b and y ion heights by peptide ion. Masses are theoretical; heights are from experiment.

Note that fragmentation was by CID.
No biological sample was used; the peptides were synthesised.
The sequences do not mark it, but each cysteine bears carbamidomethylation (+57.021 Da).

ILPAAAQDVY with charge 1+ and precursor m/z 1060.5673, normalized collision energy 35
466.302 20 b_5
524.235 20 y_4
537.340 60 b_6
595.272 20 y_5
665.398 80 b_7
666.309 30 y_6
780.425 120 b_8
834.399 689 y_8
879.493 999 b_9